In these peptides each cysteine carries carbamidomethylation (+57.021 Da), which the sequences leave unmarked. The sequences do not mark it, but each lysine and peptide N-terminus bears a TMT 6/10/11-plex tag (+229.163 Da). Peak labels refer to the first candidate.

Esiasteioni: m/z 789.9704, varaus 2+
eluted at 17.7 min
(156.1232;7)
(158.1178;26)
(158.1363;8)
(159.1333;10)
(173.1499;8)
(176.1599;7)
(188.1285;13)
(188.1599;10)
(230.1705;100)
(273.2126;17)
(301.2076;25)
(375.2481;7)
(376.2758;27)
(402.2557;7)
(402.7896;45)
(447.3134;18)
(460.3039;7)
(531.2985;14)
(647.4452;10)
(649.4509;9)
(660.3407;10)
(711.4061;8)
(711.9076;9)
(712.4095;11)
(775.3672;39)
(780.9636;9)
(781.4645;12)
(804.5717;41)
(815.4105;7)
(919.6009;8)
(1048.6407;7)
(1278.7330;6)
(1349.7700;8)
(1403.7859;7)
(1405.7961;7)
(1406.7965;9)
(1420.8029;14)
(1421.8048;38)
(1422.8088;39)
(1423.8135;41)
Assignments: 230.1705 -> tag ion; 273.2126 -> a1; 301.2076 -> b1; 376.2758 -> y1; 402.2557 -> b2; 447.3134 -> y2; 460.3039 -> y4^2; 531.2985 -> b3; 660.3407 -> b4; 775.3672 -> b5; 780.9636 -> precursor-H2O^2; 781.4645 -> precursor-H2O^2 M+1; 804.5717 -> y3; 919.6009 -> y4; 1048.6407 -> y5; 1278.7330 -> y7
Candidate peptides:
1) ATEEDKAK - 99%
Elemental formula: C60[13C]12H122N13[15N]3O22
Precursor mass error: +1.9 ppm
From protein: Vacuolar protein sorting-associated protein 4A (Vps4a, Q8VEJ9)
Neutral mass: 1577.926 Da
Order not shown by the fragments: none

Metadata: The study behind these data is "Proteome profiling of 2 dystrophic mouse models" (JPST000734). The sample was obtained from Mus musculus. The sample: strain: C57BL/6 background; material: tibialis anterior muscle; health: mixed: healthy and Duchenne muscular dystrophy models; time: 16 weeks of age; multiplexed genotypes: wild type, mdx, mdx52 (3 mice each); fraction: IEF fraction 63. Proteins were subjected to digestion with trypsin. The peptide ions were fragmented by HCD; the mass spectrometer was Q Exactive.